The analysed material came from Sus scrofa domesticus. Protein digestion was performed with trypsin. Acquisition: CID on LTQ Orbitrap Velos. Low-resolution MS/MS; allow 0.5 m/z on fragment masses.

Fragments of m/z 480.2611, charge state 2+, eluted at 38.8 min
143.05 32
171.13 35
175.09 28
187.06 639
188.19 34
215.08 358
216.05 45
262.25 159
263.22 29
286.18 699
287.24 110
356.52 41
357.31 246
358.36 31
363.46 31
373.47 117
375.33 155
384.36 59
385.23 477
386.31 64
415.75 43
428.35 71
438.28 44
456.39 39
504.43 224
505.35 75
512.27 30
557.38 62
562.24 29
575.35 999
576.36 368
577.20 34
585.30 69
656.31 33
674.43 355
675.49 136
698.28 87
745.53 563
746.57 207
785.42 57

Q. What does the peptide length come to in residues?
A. It has 9 residues.

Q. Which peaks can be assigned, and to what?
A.
ion	m/z
y1 +R	175.09
y2 +S	262.25
y3 +L	375.33
y4 +E	504.43
y5 +A	575.35
y6 +V	674.43
y7 +A	745.53
y7^2	373.47
b2 +DV	215.08
b3 +A	286.18
b4 +V	385.23
b5 +A	456.39
b6 +E	585.30
b7 +L	698.28
b8 +S	785.42
y6-H2O	656.31
b5-H2O	438.28
a2	187.06
a5	428.35
y3-H2O or a4	357.31
b4 iso1	386.31
y4 iso1	505.35
y5 iso1	576.36
y6 iso1	675.49
y7 iso1	746.57

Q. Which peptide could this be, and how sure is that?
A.
- DVAVAELSR (prob. 0.99)

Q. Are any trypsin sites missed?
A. Missed sites: 0.

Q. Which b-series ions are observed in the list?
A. b2, b3, b4, b5, b6, b7 and b8.

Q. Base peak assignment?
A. m/z 575.35 is due to y5, that is, the last 5 residues (AELSR), charge 1+.